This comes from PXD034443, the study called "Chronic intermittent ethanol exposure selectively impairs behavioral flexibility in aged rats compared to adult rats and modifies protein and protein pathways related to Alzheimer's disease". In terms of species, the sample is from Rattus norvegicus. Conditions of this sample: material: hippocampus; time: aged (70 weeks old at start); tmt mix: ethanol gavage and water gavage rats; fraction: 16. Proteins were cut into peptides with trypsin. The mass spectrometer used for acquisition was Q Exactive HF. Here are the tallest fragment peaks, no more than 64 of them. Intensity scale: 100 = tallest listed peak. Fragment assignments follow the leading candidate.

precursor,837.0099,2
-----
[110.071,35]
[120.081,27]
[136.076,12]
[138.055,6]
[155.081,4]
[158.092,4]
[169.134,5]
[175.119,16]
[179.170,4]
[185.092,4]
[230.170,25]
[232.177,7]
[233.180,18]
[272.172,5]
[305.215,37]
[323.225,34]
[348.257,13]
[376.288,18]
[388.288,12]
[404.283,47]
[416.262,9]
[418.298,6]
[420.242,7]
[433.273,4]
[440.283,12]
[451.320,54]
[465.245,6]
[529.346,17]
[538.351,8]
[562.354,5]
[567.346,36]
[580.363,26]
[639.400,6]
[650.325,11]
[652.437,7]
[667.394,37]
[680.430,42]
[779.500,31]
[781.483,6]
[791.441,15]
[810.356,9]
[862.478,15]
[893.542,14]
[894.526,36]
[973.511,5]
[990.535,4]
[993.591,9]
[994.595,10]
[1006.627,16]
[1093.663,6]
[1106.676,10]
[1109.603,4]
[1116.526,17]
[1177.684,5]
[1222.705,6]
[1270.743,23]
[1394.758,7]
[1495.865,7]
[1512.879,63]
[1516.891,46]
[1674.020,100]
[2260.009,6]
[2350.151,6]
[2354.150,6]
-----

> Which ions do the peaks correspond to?
136.076,Imm-Y
305.215,intact tag
376.288,a1
404.283,b1
451.320,y1
562.354,y2-H2O
567.346,b2
580.363,y2
652.437,a3
667.394,y3
680.430,b3
779.500,b4
893.542,b5
894.526,y5
993.591,y6
994.595,y6 M+1
1006.627,b6
1093.663,b7
1106.676,y7
1222.705,b8

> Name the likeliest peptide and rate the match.
(tmtpro)-VYLVNLSEK(tmtpro)
Estimated confidence: 99%
Runners-up: none

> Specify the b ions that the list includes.
b1, b2, b3, b4, b5, b6, b7 and b8.

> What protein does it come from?
Obg-like ATPase 1 (Ola1, A0JPJ7), residues 226 to 234.

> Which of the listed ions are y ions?
y1, y2, y3, y5, y6 and y7.

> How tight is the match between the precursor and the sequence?
The error is -0.2 ppm relative to the theoretical m/z of 837.0101.